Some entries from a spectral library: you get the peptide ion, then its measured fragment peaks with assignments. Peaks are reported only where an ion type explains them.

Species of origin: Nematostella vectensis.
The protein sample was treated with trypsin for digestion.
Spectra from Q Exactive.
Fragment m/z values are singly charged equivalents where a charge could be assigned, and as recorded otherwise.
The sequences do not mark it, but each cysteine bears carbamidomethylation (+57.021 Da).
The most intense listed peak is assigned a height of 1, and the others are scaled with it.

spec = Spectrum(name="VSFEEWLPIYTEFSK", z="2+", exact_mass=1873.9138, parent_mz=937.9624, peakList=[(159.092, 0.04, "Imm-W"), (159.113, 0.02, "a(2)"), (183.149, 0.02, "int LP-CO"), (187.107, 0.03, "b(2)"), (207.113, 0.05, "int SF-CO"), (211.144, 0.03, "int LP"), (234.145, 0.03, "y(2)"), (235.108, 0.06, "int SF"), (241.081, 0.02, "int EE-H2O"), (249.123, 0.04, "int FE-CO"), (259.092, 0.08, "int EE"), (277.118, 0.10, "int FE"), (300.170, 0.02, "int WL"), (316.128, 0.04, "int EW"), (316.165, 0.08, "b(3)-H2O"), (346.140, 0.03, "int SFE-H2O"), (364.150, 0.06, "int SFE"), (374.208, 0.04, "int PIY"), (381.213, 0.06, "y(3)"), (406.161, 0.09, "int FEE"), (411.202, 0.02, "int EWL-H2O"), (429.212, 0.02, "int EWL"), (435.223, 0.02, "y(7)-H2O²⁺"), (463.220, 0.04, "b(4)"), (475.252, 0.02, "int PIYT"), (493.193, 0.08, "int SFEE"), (510.256, 0.05, "y(4)"), (558.254, 0.02, "int EEWL"), (574.247, 0.02, "b(5)-H2O"), (592.256, 0.05, "b(5)"), (604.296, 0.06, "int PIYTE"), (611.303, 0.11, "y(5)"), (750.346, 0.02, "a(6)"), (751.364, 0.06, "int PIYTEF"), (760.329, 0.03, "b(6)-H2O"), (774.363, 0.16, "y(6)"), (778.339, 0.06, "b(6)"), (873.414, 0.02, "b(7)-H2O"), (887.450, 0.03, "y(7)"), (891.423, 0.06, "b(7)"), (966.492, 0.05, "y(8)-H2O"), (984.503, 1.00, "y(8)"), (1097.587, 0.29, "y(9)"), (1283.666, 0.21, "y(10)"), (1394.696, 0.02, "y(11)-H2O"), (1412.708, 0.11, "y(11)"), (1541.749, 0.04, "y(12)")])
Probability: 99%

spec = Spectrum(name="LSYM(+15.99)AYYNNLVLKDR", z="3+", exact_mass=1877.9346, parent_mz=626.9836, peakList=[(136.076, 1.00, "Imm-Y"), (173.129, 0.28, "a(2)"), (175.118, 0.30, "y(1)"), (201.123, 0.23, "b(2)"), (219.080, 0.05, "int M(+15.99)A"), (228.134, 0.04, "int NL"), (242.187, 0.07, "int LK"), (290.146, 0.19, "y(2)"), (311.107, 0.06, "int YM(+15.99)"), (346.176, 0.07, "b(3)-H2O"), (382.143, 0.09, "int YM(+15.99)A"), (418.240, 0.10, "y(3)"), (531.326, 0.43, "y(4)"), (560.281, 0.05, "y(13)³⁺"), (630.394, 0.65, "y(5)"), (743.475, 0.09, "y(6)"), (839.914, 0.08, "y(13)²⁺"), (851.437, 0.05, "y(14)-CH4SO²⁺"), (857.529, 0.07, "y(7)"), (883.441, 0.06, "y(14)²⁺"), (971.566, 0.24, "y(8)"), (1134.628, 0.26, "y(9)"), (1297.689, 0.45, "y(10)"), (1368.728, 1.00, "y(11)"), (1515.760, 0.53, "y(12)")])
Probability: 99%

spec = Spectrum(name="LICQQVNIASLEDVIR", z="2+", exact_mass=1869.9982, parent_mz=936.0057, peakList=[(133.043, 0.19, "Imm-C(cam)"), (175.119, 0.16, "y(1)"), (199.180, 0.17, "a(2)"), (201.123, 0.04, "int SL"), (227.175, 0.12, "b(2)"), (288.204, 0.08, "y(2)"), (289.096, 0.40, "int CQ"), (387.205, 0.20, "b(3)"), (387.271, 0.13, "y(3)"), (402.180, 0.05, "int ICQ"), (417.155, 0.29, "int CQQ"), (502.300, 0.10, "y(4)"), (515.264, 0.05, "b(4)"), (516.223, 0.12, "int CQQV"), (530.237, 0.05, "int ICQQ"), (631.344, 0.13, "y(5)"), (643.323, 0.09, "b(5)"), (725.366, 0.05, "b(6)-NH3"), (742.392, 0.07, "b(6)"), (831.457, 0.42, "y(7)"), (856.429, 0.08, "b(7)"), (902.493, 0.90, "y(8)"), (969.520, 0.05, "b(8)"), (1015.577, 0.21, "y(9)"), (1112.586, 0.05, "y(10)-NH3"), (1129.622, 1.00, "y(10)"), (1228.689, 0.62, "y(11)"), (1339.728, 0.11, "y(12)-NH3"), (1356.749, 0.38, "y(12)"), (1467.793, 0.06, "y(13)-NH3"), (1484.808, 0.19, "y(13)"), (1627.812, 0.09, "y(14)-NH3"), (1644.837, 0.13, "y(14)")])
Probability: 99%